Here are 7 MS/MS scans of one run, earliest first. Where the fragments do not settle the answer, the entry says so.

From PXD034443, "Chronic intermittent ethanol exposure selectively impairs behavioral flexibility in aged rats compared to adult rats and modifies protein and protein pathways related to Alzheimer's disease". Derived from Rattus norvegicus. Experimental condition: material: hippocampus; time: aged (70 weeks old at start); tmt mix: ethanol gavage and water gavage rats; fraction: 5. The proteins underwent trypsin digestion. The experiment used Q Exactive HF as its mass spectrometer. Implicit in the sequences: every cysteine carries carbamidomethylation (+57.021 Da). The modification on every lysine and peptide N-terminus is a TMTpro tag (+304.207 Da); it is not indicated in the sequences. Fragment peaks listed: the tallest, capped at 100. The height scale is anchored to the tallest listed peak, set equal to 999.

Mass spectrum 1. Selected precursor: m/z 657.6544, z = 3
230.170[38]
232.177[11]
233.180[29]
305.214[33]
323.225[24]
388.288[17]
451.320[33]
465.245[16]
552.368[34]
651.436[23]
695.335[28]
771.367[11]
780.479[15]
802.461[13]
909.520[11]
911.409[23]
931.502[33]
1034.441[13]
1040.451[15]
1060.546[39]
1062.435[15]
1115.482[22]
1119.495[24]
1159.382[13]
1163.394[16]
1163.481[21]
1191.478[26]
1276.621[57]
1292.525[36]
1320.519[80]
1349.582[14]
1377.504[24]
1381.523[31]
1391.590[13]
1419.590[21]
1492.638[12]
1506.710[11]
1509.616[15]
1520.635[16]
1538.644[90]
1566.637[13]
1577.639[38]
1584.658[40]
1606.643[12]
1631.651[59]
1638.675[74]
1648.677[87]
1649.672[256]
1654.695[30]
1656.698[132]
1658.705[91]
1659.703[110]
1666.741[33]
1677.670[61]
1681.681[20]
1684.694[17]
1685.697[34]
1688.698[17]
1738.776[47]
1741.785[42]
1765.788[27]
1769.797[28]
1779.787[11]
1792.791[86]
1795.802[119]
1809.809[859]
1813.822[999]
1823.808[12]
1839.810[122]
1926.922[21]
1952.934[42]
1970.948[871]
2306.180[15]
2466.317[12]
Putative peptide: CTESEEEEVTK + a sodium ion in place of a proton (+21.982 Da) (site open)
How sure: 40%
Peak annotations: 1970.948 is precursor | 1320.519 is b8 | 1276.621 is y8 | 1060.546 is y6 | 1292.525 is a8 | 552.368 is y2 | 305.214 is intact tag | 451.320 is y1 | 931.502 is y5 | 695.335 is b3 | 1191.478 is b7 | 651.436 is y3 | 911.409 is b5 | 1419.590 is b9 | 1163.481 is a7 | 465.245 is b1 | 1520.635 is b10 | 780.479 is y4 | 1040.451 is b6 | 1391.590 is a9 | 1492.638 is a10 | 1506.710 is y10

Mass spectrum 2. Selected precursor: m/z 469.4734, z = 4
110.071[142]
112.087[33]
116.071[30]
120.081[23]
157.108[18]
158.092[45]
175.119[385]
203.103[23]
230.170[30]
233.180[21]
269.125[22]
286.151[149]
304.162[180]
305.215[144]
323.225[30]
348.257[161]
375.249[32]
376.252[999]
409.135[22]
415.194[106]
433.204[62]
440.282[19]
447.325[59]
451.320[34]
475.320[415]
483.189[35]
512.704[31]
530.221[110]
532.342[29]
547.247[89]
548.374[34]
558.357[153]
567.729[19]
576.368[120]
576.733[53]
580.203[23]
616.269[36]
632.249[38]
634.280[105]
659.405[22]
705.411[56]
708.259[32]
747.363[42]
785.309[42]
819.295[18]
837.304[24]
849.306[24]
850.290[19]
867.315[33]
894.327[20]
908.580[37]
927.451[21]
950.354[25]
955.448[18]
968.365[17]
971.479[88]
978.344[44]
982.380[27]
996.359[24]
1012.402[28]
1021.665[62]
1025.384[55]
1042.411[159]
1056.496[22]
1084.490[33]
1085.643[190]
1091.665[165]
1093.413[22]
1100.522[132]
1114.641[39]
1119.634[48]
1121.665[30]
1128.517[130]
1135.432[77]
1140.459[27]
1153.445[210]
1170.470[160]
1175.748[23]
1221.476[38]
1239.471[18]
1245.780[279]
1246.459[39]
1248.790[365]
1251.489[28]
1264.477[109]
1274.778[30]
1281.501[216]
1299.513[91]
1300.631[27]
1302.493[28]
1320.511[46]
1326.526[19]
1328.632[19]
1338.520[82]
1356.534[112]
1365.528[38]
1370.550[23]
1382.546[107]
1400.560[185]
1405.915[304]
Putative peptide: AVTEQGAELSNEER with a calcium ion in place of two protons (+37.947 Da); the site is not settled
How sure: 90%
Taxon: Rattus norvegicus
Peak annotations: 376.252 is b1 | 475.320 is b2 | 175.119 is y1 | 1281.501 is y11-H2O | 1153.445 is y10-NH3 | 1400.560 is y12 | 304.162 is y2 | 348.257 is a1 | 1170.470 is y10 | 1042.411 is y9 | 558.357 is b3-H2O | 286.151 is y2-H2O | 305.215 is intact tag | 1100.522 is a8 | 1128.517 is b8 | 576.368 is b3 | 530.221 is y4-NH3 | 1382.546 is y12-H2O | 415.194 is y3-H2O | 634.280 is y5 | 1299.513 is y11 | 547.247 is y4 | 433.204 is y3 | 447.325 is a2 | 705.411 is b4 | 1025.384 is y9-NH3 | 576.733 is y10-H2O++ | 158.092 is y1-NH3 | 747.363 is y6 | 616.269 is y5-H2O | 548.374 is a3 | 112.087 is R-NH3 immonium | 512.704 is y9-H2O++ | 1300.631 is a10 | 1328.632 is b10 | 157.108 is y1-H2O | 968.365 is y8-NH3

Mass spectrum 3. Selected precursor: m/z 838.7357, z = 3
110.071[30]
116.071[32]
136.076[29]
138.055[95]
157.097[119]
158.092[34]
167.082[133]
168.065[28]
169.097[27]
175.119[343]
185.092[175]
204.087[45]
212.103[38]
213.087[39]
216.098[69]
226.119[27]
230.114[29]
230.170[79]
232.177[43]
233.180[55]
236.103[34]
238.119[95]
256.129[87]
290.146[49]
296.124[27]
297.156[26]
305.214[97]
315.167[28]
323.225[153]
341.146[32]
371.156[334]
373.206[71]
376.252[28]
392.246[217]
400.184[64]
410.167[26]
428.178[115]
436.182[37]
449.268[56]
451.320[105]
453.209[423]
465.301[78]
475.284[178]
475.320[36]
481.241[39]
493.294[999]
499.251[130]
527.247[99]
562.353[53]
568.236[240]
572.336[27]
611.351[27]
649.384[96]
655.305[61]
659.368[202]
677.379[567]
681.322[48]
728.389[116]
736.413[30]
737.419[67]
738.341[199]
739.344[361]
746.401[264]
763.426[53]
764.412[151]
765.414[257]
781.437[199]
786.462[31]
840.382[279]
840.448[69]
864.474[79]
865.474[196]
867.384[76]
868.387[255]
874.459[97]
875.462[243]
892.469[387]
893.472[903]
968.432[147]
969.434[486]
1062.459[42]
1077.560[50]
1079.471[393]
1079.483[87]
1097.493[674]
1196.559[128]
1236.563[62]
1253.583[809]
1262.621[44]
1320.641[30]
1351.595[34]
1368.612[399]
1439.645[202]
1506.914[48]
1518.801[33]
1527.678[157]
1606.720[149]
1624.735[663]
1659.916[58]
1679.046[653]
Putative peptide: STPSSQPSAN(+0.98)GVQTEGLDYDR
How sure: 60%
Also possible: STPSSQPSANGVQ(+0.98)TEGLDYDR (confidence 40%)
Taxon: Rattus norvegicus
Peak annotations (top candidate): 493.294 is b2 | 677.379 is b4 | 453.209 is y3 | 1079.471 is y9-NH3 | 892.469 is b6 | 175.119 is y1 | 371.156 is int(PSAN(+0.98)) | 746.401 is b5-H2O | 568.236 is y4 | 392.246 is b1 | 659.368 is b4-H2O | 738.341 is y6 | 475.284 is b2-H2O | 764.412 is b5 | 968.432 is y8 | 428.178 is int(PSAN(+0.98)G) | 527.247 is int(PSAN(+0.98)GV) | 874.459 is b6-H2O | 305.214 is intact tag | 649.384 is a4 | 238.119 is int(PSA-H2O) | 256.129 is int(PSA) | 864.474 is a6 | 465.301 is a2 | 867.384 is y7 | 400.184 is int(PSSQ) | 562.353 is a3 | 290.146 is y2 | 681.322 is y5 | 1262.621 is b10 | 436.182 is y3-NH3 | 158.092 is y1-NH3 | 736.413 is a5 | 136.076 is Y immonium | 572.336 is b3-H2O

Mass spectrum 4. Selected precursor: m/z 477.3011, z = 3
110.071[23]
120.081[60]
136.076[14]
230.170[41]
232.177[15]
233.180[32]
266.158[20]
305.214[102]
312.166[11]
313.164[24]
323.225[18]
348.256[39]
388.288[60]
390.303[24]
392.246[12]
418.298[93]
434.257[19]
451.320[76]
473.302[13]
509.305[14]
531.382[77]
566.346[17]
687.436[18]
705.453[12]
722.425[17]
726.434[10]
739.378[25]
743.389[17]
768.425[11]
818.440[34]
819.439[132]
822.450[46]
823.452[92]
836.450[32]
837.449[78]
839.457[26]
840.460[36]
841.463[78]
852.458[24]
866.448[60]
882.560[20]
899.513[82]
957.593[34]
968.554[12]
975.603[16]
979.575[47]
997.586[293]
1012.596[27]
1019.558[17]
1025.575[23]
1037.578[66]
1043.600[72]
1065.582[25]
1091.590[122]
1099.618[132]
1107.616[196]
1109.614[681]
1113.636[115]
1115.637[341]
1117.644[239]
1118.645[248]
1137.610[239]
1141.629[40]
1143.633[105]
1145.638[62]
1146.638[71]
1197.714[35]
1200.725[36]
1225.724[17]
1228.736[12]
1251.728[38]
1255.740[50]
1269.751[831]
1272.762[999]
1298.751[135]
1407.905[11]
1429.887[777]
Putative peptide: unidentified

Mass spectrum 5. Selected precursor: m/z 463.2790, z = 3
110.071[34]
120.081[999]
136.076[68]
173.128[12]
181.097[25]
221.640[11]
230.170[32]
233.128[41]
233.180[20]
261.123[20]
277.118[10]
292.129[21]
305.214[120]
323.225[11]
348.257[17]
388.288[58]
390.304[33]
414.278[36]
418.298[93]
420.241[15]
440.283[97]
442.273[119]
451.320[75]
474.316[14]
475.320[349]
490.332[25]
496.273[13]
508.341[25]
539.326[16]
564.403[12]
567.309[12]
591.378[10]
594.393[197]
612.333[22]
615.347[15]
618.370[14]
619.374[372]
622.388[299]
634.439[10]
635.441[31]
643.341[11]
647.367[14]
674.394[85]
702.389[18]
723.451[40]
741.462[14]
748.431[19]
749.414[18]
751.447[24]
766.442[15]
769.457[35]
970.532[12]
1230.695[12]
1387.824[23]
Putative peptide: LGFFE(-18.01)GK
How sure: 90%
Elemental formula: C55[13C]14H104N10[15N]4O15
Share of listed intensity explained: 73%
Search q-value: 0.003
Taxon: Rattus norvegicus
Peak annotations: 120.081 is F immonium | 619.374 is y3 | 475.320 is b2 | 622.388 is b3 | 594.393 is a3 | 305.214 is intact tag | 418.298 is b1 | 451.320 is y1 | 769.457 is b4 | 390.304 is a1 | 508.341 is y2 | 490.332 is y2-H2O | 751.447 is b4-H2O | 1387.824 is precursor | 748.431 is y4-H2O | 749.414 is y4-NH3 | 766.442 is y4 | 741.462 is a4 | 970.532 is y6

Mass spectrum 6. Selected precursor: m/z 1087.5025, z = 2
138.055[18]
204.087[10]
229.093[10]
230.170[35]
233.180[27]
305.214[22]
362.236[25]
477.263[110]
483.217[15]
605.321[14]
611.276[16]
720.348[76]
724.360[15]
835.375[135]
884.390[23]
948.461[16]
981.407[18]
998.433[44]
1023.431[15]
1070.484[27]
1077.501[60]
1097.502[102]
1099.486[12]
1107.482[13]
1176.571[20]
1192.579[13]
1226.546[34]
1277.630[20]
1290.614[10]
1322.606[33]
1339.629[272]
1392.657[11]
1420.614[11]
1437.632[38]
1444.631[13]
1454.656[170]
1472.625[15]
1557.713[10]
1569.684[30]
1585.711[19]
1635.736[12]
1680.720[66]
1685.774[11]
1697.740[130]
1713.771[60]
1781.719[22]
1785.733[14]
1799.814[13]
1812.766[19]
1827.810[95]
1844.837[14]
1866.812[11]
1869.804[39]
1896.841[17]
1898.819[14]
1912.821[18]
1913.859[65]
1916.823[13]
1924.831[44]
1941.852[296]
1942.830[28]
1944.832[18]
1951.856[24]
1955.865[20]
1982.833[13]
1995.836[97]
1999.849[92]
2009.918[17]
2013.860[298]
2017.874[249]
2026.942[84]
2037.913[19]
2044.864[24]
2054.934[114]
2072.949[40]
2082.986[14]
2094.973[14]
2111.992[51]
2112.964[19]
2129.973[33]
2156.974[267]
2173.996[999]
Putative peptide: unidentified

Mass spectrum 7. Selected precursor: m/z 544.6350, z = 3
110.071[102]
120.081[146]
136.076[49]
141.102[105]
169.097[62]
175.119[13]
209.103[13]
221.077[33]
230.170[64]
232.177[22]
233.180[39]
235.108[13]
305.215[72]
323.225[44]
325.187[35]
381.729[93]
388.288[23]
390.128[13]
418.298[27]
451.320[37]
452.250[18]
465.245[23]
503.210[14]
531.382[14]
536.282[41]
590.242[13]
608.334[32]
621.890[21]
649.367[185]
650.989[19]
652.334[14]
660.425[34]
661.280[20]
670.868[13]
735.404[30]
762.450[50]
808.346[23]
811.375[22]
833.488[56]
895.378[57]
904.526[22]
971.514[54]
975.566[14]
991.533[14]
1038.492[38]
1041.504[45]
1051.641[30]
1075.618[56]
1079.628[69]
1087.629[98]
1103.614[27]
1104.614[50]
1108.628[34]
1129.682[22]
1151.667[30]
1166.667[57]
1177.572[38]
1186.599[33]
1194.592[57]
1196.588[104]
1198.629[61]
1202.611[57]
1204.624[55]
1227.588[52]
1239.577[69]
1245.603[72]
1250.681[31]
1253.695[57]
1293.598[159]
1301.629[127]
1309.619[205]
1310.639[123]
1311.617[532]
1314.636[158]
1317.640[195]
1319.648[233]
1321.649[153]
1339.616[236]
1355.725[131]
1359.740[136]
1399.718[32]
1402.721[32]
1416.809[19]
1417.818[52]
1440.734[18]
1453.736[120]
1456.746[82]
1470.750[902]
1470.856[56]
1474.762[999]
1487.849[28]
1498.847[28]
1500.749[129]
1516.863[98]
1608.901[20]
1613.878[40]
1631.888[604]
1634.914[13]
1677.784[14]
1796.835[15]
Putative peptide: none found